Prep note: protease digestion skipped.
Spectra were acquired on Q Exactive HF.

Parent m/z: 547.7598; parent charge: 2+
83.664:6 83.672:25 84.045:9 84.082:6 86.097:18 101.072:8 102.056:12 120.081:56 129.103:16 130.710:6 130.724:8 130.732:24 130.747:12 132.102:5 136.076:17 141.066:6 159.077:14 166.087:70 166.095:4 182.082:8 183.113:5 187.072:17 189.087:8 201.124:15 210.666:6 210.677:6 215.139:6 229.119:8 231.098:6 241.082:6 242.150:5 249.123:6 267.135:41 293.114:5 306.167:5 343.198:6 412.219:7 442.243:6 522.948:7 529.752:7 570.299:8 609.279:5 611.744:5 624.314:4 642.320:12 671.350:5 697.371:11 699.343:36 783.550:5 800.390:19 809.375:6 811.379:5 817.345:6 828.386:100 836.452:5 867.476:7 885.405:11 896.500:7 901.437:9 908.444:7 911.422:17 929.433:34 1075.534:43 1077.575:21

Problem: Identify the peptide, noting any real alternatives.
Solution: GEVRQEETF
Probability: 0.99
Alternative assignments: none

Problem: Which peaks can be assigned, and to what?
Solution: b7 = 828.386 | y1 = 166.087 | imm(F) = 120.081 | y2 = 267.135 | b6 = 699.343 | b8 = 929.433 | a7 = 800.390 | b2 = 187.072 | b8-H2O = 911.422 | internal EV-CO = 201.124 | a2 = 159.077 | imm(E) = 102.056 | a8 = 901.437 | imm(E-H2O) = 84.045 | imm(Q) = 101.072 | internal EV = 229.119 | b5 = 570.299 | y7 = 908.444 | internal ET = 231.098 | b4 = 442.243 | y6 = 809.375 | y2-H2O = 249.123 | a6 = 671.350

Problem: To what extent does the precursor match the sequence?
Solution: Since the calculated m/z is 547.7593, the error works out to +1.0 ppm.

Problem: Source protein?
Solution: BRISC complex subunit Abraxas 2 (ABRAXAS2, Q15018), residues 30 to 38.